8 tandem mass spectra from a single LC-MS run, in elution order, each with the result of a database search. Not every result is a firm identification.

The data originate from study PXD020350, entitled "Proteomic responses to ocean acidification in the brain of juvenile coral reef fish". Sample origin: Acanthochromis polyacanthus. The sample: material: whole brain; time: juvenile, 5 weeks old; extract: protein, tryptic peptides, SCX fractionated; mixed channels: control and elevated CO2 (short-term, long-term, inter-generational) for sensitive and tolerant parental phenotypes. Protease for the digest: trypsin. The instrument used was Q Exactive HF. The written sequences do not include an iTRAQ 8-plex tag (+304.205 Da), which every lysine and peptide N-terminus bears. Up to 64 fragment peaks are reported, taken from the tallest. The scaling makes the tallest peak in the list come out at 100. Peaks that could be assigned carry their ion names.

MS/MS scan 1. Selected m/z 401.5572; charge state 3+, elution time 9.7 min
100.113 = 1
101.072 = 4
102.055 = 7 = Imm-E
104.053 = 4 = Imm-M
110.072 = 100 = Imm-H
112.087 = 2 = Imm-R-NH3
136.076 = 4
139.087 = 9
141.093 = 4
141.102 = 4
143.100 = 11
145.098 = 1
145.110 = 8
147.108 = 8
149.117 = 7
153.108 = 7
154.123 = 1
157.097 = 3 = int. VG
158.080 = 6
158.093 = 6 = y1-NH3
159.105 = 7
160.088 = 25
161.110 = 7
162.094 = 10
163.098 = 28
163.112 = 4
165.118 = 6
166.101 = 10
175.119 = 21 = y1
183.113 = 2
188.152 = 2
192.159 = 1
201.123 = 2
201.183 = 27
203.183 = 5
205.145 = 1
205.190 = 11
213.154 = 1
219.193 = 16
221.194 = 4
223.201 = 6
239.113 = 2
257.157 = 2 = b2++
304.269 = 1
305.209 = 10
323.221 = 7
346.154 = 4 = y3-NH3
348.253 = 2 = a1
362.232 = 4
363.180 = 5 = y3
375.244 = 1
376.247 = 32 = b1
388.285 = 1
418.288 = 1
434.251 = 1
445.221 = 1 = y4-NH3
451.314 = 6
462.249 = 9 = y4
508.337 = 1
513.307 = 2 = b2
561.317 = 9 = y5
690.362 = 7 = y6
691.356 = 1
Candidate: AHEVVGMR 99%
Protein's organism: Acanthochromis polyacanthus
Neutral mass: 1201.650 Da

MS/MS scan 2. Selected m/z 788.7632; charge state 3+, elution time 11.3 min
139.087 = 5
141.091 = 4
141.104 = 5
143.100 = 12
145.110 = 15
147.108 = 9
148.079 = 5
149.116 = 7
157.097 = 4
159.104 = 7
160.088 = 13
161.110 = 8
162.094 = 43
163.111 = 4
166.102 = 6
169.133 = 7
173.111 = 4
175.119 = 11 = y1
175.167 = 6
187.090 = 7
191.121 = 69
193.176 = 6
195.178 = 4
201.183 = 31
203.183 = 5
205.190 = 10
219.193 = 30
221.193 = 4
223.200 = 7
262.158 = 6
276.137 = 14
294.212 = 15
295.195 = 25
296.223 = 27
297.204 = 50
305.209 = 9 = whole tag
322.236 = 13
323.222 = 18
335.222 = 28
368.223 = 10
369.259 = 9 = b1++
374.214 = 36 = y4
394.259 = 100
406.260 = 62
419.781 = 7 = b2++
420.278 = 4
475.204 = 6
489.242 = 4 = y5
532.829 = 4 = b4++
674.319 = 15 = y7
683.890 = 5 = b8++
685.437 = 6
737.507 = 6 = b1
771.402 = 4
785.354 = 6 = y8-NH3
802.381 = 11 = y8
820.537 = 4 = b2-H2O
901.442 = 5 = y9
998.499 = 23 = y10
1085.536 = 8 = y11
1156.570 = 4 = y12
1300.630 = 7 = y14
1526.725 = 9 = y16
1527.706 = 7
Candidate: KTPEGSASPVQGQDGAAR 99%
Protein's organism: Acanthochromis polyacanthus
Neutral mass: 2363.268 Da

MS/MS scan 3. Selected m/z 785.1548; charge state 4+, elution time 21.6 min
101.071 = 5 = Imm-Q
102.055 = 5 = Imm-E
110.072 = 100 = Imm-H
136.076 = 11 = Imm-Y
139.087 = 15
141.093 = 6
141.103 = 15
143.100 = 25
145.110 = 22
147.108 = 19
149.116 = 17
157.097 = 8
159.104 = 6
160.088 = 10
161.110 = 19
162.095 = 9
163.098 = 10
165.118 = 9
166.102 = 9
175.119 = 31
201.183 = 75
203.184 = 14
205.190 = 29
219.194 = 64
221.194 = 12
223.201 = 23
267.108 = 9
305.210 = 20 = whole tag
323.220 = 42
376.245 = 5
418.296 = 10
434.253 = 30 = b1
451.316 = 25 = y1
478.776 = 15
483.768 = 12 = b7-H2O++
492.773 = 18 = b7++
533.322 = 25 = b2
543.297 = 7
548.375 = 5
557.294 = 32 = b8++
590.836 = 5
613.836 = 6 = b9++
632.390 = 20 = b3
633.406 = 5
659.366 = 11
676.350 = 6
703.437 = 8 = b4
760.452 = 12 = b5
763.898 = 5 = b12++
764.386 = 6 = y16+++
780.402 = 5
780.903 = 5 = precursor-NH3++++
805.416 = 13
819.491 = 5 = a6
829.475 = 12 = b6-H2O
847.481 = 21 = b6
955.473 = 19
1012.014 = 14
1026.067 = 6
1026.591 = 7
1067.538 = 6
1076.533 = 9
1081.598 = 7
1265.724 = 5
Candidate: EVVAGSHELGQDYEHVTM[Oxidation]LRDK 99%
Neutral mass: 3136.590 Da

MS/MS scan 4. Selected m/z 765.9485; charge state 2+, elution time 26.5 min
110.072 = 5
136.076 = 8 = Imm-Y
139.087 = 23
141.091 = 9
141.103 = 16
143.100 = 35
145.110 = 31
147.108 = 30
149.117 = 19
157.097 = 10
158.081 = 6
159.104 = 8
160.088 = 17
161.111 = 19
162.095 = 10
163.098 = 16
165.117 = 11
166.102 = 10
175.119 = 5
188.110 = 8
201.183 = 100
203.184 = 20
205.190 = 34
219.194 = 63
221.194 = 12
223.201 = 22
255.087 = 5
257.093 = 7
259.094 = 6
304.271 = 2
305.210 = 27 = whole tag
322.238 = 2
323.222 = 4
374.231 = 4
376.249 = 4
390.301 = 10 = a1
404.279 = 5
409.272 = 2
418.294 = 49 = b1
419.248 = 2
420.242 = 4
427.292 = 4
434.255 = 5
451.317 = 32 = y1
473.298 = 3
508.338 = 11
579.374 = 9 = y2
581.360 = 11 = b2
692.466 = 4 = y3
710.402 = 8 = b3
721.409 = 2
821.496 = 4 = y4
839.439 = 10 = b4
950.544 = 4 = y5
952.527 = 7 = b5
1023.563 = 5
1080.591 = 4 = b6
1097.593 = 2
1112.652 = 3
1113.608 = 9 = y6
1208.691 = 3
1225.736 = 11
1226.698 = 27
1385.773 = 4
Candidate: IYEEIQK 50%; else LYEELQK 50%
Neutral mass: 1529.882 Da

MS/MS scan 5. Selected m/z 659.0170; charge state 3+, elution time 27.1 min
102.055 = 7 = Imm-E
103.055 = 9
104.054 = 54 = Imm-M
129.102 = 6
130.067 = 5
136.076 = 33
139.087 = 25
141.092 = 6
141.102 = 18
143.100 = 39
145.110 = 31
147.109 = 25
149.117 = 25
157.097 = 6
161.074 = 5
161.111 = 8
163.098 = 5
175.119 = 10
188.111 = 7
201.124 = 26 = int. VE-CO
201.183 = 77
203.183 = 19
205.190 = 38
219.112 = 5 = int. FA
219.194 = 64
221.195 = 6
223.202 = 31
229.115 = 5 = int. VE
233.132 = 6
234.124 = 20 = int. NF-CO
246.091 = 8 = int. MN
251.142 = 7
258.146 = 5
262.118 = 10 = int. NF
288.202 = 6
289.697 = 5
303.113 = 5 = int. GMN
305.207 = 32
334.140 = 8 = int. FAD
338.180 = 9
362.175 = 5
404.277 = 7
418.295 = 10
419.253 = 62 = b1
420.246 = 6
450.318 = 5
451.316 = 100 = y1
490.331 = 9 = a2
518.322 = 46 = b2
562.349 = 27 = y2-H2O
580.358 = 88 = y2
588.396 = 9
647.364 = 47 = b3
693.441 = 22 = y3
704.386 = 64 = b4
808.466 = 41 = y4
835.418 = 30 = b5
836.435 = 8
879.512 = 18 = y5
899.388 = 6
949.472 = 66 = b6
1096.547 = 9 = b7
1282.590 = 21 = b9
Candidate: NVEGMNFADIEK 99%
Neutral mass: 1974.029 Da

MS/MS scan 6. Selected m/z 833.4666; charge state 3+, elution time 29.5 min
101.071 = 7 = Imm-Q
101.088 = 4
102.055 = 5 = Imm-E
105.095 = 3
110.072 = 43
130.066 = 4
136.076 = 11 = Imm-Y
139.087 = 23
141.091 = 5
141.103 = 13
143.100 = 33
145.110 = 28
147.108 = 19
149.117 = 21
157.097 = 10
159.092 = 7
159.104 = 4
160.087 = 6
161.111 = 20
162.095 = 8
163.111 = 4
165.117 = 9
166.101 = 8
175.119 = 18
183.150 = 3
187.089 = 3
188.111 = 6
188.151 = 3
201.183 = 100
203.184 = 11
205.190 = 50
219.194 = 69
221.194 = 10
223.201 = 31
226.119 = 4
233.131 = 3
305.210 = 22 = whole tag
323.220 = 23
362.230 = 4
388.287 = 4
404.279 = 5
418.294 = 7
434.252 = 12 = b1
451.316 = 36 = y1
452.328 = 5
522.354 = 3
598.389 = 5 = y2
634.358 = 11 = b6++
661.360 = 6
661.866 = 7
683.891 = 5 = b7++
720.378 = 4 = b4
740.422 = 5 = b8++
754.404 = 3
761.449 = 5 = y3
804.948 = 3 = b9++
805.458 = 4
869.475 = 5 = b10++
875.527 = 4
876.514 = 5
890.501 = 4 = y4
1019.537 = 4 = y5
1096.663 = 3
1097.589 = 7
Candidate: ESQAKDVIEEYFK 90%
Protein's organism: Acanthochromis polyacanthus
Neutral mass: 2497.378 Da

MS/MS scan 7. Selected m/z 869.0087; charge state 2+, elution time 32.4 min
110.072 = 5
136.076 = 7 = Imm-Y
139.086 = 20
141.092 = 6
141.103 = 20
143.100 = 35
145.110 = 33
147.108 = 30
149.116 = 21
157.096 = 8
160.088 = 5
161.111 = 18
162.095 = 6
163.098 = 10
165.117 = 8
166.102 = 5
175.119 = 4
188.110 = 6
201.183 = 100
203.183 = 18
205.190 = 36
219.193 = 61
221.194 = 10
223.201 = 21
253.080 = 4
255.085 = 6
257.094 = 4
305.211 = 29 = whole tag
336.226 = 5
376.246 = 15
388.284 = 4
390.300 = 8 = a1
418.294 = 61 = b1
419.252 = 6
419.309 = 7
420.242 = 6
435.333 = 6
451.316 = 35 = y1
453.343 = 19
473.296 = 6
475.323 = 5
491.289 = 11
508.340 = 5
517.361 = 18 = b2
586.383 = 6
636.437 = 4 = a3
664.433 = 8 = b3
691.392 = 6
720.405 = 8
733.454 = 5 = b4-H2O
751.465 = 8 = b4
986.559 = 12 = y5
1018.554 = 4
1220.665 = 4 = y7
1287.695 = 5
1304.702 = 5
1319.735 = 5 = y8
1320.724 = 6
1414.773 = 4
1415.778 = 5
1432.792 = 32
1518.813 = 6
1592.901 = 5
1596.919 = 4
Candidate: LVFSPFYQK 99%
Protein's organism: Acanthochromis polyacanthus
Neutral mass: 1736.003 Da

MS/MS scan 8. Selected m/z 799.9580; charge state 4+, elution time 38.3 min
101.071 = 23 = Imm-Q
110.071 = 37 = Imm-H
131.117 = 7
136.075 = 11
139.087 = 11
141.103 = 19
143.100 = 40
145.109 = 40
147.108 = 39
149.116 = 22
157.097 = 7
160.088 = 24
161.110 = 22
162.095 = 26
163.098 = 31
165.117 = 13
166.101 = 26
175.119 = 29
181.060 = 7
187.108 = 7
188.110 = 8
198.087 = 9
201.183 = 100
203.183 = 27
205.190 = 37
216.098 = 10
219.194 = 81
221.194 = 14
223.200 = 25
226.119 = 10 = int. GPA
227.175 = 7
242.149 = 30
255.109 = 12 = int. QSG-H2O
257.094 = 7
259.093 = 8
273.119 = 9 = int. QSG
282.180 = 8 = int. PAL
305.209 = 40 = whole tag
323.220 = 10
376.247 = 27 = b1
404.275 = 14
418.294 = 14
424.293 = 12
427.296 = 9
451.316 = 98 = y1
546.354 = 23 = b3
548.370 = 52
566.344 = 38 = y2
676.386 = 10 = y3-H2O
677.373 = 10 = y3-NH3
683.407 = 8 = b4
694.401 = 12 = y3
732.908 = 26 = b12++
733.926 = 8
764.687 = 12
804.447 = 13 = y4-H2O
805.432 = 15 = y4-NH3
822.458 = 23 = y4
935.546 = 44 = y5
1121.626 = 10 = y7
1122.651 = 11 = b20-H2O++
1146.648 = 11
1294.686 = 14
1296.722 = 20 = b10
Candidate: AVAHINDTLGPALIQSGISVLQQDK 90%
Protein's organism: Acanthochromis polyacanthus
Neutral mass: 3195.803 Da